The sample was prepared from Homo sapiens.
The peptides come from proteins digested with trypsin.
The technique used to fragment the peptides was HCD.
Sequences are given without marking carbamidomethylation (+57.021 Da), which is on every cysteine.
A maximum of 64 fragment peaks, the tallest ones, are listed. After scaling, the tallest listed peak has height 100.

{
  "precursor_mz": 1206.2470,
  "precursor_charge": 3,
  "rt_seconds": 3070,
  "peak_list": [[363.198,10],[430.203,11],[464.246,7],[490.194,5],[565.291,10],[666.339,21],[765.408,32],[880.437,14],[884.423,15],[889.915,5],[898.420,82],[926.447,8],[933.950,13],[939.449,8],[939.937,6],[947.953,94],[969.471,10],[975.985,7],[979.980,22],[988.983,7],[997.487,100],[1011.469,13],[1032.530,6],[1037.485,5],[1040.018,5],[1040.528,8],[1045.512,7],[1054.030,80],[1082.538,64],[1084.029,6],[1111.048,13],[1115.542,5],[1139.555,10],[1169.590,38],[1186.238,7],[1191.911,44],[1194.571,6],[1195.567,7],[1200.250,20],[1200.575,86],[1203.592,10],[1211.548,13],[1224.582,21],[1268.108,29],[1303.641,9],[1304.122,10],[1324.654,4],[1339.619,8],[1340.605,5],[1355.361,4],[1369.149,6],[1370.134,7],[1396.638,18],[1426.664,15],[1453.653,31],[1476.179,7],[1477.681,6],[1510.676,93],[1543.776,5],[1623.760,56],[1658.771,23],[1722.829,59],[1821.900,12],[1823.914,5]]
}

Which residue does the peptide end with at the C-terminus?
Arginine (R).

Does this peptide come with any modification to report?
Yes, it bears carbamylation on the N-terminus.

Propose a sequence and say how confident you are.
[+43.0058]-TERPVNSAALSPNYDHVVLGGGQEAMDVTTTSTR
Match confidence: high
Runners-up: none close

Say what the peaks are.
363.198 is y3, 430.203 is b3, 464.246 is y4, 490.194 is int. PNYD, 565.291 is y5, 666.339 is y6, 765.408 is y7, 880.437 is y8, 889.915 is b16-NH3^2, 898.420 is b16^2, 939.449 is b17-NH3^2, 947.953 is b17^2, 969.471 is b9, 979.980 is y19^2, 988.983 is b18-NH3^2, 997.487 is b18^2, 1011.469 is y9, 1037.485 is y20^2, 1045.512 is b19-NH3^2, 1054.030 is b19^2, 1111.048 is b21^2, 1139.555 is b22^2, 1169.590 is b11, 1194.571 is b23-H2O^2, 1200.250 is precursor-H2O^3, 1200.575 is precursor-NH3^3, 1203.592 is b23^2, 1211.548 is y11, 1224.582 is y23^2, 1268.108 is b24^2, 1303.641 is b25^2, 1339.619 is y12, 1369.149 is b26^2, 1396.638 is y13, 1426.664 is b27^2, 1453.653 is y14, 1476.179 is b28^2, 1510.676 is y15, 1623.760 is y16, 1658.771 is b15, 1722.829 is y17, 1821.900 is y18

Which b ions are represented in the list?
b3, b9, b11, b15, b16, b17, b18, b19, b21, b22, b23, b24, b25, b26, b27 and b28.

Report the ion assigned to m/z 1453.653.
At m/z 1453.653: y14, corresponding to the last 14 residues (GGQEAMDVTTTSTR), charge 1+.

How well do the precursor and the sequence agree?
Referenced to the computed m/z of 1206.2481, the error is -0.9 ppm.

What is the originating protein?
Eukaryotic translation initiation factor 3 subunit I (EIF3I, Q13347), residues 228 to 261.